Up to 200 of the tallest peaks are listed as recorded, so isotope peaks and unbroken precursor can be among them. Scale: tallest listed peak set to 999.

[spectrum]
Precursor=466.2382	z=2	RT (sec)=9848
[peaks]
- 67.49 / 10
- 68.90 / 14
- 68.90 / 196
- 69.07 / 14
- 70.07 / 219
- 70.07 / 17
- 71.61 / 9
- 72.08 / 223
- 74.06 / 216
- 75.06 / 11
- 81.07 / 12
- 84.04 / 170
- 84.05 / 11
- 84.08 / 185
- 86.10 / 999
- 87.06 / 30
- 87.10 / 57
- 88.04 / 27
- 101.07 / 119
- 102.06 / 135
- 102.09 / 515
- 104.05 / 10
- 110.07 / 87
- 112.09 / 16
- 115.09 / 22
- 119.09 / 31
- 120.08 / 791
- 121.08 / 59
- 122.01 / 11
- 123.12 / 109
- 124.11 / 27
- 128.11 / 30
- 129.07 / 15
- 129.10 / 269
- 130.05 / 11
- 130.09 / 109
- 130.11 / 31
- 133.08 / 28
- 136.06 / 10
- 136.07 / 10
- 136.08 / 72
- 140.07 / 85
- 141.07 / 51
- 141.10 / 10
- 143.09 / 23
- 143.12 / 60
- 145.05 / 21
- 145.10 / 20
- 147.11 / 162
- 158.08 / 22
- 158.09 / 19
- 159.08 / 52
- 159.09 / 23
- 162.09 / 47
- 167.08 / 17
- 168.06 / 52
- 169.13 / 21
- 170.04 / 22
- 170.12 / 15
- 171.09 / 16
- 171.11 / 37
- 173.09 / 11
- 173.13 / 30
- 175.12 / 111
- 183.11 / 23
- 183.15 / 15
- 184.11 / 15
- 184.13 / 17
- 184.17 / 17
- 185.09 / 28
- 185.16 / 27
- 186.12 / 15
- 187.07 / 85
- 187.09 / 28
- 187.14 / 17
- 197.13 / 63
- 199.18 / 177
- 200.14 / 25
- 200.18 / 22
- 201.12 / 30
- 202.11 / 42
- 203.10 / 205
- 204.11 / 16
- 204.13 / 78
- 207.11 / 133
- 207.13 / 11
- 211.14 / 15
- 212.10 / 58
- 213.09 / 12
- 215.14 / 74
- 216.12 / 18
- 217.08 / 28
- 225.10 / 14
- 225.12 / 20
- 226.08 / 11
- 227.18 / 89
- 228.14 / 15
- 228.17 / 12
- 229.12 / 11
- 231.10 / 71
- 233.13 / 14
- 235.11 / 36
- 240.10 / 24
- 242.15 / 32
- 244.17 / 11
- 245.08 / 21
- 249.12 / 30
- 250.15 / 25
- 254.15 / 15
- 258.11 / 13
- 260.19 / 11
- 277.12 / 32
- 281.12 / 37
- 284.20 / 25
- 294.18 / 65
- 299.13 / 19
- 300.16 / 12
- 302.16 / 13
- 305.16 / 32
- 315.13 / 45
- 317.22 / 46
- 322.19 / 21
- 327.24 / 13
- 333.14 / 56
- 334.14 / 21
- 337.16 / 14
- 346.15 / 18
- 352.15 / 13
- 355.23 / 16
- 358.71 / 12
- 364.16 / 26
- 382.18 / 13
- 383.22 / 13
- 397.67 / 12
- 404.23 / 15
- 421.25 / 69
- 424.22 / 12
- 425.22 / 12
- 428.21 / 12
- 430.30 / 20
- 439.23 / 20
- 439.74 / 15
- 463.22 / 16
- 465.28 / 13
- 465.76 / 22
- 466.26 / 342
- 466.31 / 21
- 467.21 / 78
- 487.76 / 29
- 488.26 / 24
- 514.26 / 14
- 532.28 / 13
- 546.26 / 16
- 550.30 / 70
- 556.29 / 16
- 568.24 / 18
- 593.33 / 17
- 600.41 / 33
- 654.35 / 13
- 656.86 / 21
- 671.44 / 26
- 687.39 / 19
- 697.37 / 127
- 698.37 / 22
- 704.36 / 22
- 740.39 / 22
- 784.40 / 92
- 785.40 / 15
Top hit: FSFEVFR (prob. 99%)
Matched intensity: 23%; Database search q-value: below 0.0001; Source protein: Zona pellucida-like domain-containing protein 1a isoform X1 (zpld1a, A0AC58GKA7); Position in protein: 275-281; Taxon: Danio rerio
Fragment annotation:
- immonium V, 72.08
- immonium E-H2O, 84.04
- immonium E, 102.06
- immonium R-NH3, 112.09
- immonium F, 120.08
- immonium F iso1, 121.08
- y1-NH3+, 158.09
- y1+, 175.12
- a2+, 207.11
- b2+, 235.11
- y2-NH3+, 305.16
- y2+, 322.19
- b3+, 382.18
- y3-NH3+, 404.23
- y3+, 421.25
- y4-H2O+, 532.28
- y4+, 550.30
- y5+, 697.37
- y5+ iso1, 698.37
- y6+, 784.40
- y6+ iso1, 785.40
Probable co-eluting peptide: LIVPNSTAGLIIGK, charge 3, m/z 465.96; its peaks: y1+ 147.11, y2+ 204.13, b2+ 227.18, y3+ 317.22, y4+ 430.30, y6+ 600.41, y7+ 671.44

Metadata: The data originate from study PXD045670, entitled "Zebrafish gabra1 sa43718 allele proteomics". Sample source (organism): Danio rerio. Conditions of this sample: material: whole brain homogenate. The proteins were cleaved with trypsin. Source instrument: Q Exactive.